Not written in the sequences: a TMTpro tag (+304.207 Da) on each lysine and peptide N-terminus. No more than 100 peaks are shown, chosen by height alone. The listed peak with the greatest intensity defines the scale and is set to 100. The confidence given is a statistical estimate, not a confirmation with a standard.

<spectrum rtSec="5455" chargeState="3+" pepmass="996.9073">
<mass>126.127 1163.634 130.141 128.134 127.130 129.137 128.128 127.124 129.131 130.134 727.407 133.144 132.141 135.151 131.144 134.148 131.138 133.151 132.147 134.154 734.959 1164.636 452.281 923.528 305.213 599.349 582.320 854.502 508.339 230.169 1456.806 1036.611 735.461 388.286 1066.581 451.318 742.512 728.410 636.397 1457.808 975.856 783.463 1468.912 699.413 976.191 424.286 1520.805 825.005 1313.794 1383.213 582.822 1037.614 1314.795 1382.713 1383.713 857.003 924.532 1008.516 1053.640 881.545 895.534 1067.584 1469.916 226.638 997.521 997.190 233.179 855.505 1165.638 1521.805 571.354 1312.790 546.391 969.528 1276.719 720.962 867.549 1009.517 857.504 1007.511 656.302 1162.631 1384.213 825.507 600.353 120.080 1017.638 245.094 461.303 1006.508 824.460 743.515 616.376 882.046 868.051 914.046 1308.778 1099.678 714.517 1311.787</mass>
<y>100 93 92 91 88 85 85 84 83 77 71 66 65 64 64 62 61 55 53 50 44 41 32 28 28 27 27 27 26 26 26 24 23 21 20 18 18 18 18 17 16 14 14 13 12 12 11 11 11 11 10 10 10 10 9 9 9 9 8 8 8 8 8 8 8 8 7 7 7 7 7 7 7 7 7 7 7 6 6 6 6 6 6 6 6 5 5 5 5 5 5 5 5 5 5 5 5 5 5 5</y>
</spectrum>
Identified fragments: 120.080 Imm-F, 126.127 reporter ion, 127.124 reporter ion, 127.130 reporter ion, 128.128 reporter ion, 128.134 reporter ion, 129.131 reporter ion, 129.137 reporter ion, 130.134 reporter ion, 130.141 reporter ion, 131.138 reporter ion, 131.144 reporter ion, 132.141 reporter ion, 132.147 reporter ion, 133.144 reporter ion, 133.151 reporter ion, 134.148 reporter ion, 134.154 reporter ion, 135.151 reporter ion, 245.094 internal PM[Oxidation], 305.213 cleaved tag, 424.286 a1+, 451.318 y1+, 452.281 b1+, 508.339 y2+, 546.391 internal LK, 571.354 a2+, 582.320 y8++, 582.822 y8++ 13C, 599.349 b2+, 600.353 b2+ 13C, 636.397 y3+, 656.302 internal PPDAFQ, 699.413 a3+, 727.407 b3+, 728.410 b3+ 13C, 734.959 b7++, 735.461 b7++ 13C, 742.512 internal PVLK, 743.515 internal PVLK 13C, 783.463 y4+, 824.460 b4+, 854.502 y5+, 855.505 y5+ 13C, 857.003 b9++, 857.504 b9++ 13C, 895.534 a5+, 923.528 b5+, 924.532 b5+ 13C, 969.528 y6+, 1036.611 b6+, 1037.614 b6+ 13C, 1066.581 y7+, 1067.584 y7+ 13C, 1163.634 y8+, 1164.636 y8+ 13C, 1165.638 y8+ 13C2, 1276.719 y9+, 1456.806 y11-CH4SO+, 1457.808 y11-CH4SO+ 13C, 1468.912 b7+, 1469.916 b7+ 13C, 1520.805 y11+, 1521.805 y11+ 13C
Suggested sequence: FFQPVLKPM[Oxidation]LPPDAFQGK [99%]
Modified residues: oxidation on M9 | Calculated monoisotopic mass: 2987.7128 Da | Explained intensity: 88% | Backbone bonds with an ion: 16 of 17 | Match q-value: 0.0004 | Species: Mus musculus | Measured neutral mass: 2987.700 Da | Order not shown by the fragments: P8-M9

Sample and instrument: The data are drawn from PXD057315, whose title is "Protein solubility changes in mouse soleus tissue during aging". Sample organism: Mus musculus. Tissue fractions run on short gels, in-gel trypsin digestion, 18-plex TMT labelling, basic pH reverse phase fractionation, nano C18 LC-MS/MS (90 min gradient) on Orbitrap Exploris 480, data-dependent HCD. Conditions of this sample: run type: fraction series; material: soleus muscle; fraction: 54. Digested with trypsin. MS2 spectra: HCD, acquired on Orbitrap Exploris 480.